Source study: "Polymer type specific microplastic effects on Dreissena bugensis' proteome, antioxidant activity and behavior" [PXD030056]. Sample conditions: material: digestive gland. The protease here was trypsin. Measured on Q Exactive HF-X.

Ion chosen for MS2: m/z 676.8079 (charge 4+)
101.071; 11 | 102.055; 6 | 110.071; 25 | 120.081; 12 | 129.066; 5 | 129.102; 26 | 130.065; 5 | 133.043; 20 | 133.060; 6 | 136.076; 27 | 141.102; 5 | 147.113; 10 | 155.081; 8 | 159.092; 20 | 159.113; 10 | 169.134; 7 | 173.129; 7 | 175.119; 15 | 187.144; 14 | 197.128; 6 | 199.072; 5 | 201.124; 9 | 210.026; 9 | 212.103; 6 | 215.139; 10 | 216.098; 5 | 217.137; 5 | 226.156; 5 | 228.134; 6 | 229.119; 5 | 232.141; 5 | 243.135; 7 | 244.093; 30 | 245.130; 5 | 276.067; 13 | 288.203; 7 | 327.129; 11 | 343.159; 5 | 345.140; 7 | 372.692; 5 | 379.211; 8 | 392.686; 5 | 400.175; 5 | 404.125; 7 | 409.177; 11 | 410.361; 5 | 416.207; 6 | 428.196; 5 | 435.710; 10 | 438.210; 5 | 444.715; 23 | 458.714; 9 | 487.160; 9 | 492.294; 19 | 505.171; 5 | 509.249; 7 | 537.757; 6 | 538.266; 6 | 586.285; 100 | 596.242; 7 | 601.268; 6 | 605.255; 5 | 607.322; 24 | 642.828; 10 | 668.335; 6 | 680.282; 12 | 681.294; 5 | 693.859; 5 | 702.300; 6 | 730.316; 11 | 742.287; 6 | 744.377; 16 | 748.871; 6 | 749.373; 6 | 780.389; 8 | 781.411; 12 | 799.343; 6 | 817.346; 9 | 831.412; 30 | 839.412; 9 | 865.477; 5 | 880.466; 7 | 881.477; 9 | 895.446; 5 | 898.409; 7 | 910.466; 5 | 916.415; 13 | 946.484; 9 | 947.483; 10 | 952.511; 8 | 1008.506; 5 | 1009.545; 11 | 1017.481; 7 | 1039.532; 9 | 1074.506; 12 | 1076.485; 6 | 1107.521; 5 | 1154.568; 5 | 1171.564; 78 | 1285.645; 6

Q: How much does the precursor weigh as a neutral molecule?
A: 2703.202 Da, i.e. (m/z − 1.00728) × 4.

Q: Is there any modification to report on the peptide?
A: Yes. Present: carbamidomethylation on C9.

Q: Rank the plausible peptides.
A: HGKDYDSIC[Carbamidomethyl]DQTLPGWSHDIFGR (99%)

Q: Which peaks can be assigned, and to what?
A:
101.071: imm. Q
110.071: imm. H
120.081: imm. F
133.043: imm. C(cam)
136.076: imm. Y
155.081: int. PG
159.092: imm. W
173.129: int. SI-CO
175.119: y1
187.144: int. TL-CO
197.128: int. TL-H2O
201.124: int. SI
215.139: int. TL
216.098: int. DQ-CO
229.119: int. DI
232.141: y2
244.093: int. DQ
276.067: int. C[Carbamidomethyl]D
327.129: int. DQT-H2O
345.140: int. DQT
372.692: y6²⁺
379.211: y3
404.125: int. C[Carbamidomethyl]DQ
416.207: y7²⁺
428.196: int. PGWS
438.210: b4
458.714: b8²⁺
492.294: y4
505.171: int. C[Carbamidomethyl]DQT
509.249: y8²⁺
537.757: y9²⁺
586.285: y10²⁺
596.242: b10²⁺
601.268: b5
607.322: y5
642.828: y11²⁺
680.282: int. PGWSHD
744.377: y6
748.871: y13-NH3²⁺
749.373: y13-NH3²⁺ isotope
831.412: y7
898.409: b8-H2O
916.415: b8
1017.481: y8
1074.506: y9
1171.564: y10

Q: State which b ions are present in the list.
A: b4, b5, b8 and b10.

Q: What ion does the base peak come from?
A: mz=586.285; ion=y10²⁺; description=the last 10 residues (PGWSHDIFGR), charge 2+

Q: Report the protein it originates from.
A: Dipeptidyl peptidase 1 (DPMN_120443, A0A9D4JS42, Dreissena polymorpha), residues 113 to 135.

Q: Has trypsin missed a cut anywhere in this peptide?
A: Yes; the enzyme missed 1, after K3.